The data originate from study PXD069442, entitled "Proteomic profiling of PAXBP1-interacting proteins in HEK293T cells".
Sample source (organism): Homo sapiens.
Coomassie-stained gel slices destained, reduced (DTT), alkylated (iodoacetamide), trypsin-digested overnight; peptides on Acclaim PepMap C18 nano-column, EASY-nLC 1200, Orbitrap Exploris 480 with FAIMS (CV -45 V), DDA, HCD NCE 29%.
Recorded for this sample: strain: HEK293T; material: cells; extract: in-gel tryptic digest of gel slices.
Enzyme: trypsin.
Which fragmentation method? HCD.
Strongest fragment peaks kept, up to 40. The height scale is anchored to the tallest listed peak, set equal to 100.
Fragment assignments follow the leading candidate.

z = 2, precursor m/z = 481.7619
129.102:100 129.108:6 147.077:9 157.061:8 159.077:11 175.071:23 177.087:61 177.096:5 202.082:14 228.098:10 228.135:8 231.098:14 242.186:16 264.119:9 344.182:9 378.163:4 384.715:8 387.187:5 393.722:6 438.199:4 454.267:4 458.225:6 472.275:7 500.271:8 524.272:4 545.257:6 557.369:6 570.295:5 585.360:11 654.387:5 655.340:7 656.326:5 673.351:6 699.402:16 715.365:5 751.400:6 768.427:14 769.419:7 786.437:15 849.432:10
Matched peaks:
177.087  y2
264.119  y3
378.163  y4
849.432  y8
242.186  b2
472.275  b4
585.360  b5
699.402  b6
786.437  b7
393.722  b7^2+
159.077  y2-H2O
454.267  b4-H2O
768.427  b7-H2O
384.715  b7-H2O^2+
557.369  a5
147.077  int(SS-CO)
157.061  int(SS-H2O)
175.071  int(SS)
202.082  int(NS)
228.135  int(LN)
231.098  int(TE)
344.182  int(TEL)
458.225  int(TELN)
Rank 1: IKTELNSSA, probability 99%
Mods: none
Monoisotopic mass: 961.5080 Da
Precursor error: +1.3 ppm
From protein: PAX3- and PAX7-binding protein 1 (PAXBP1, Q9Y5B6)
Position in protein: 148-156
Species: Homo sapiens
Peptide ends: one end was not made by the enzyme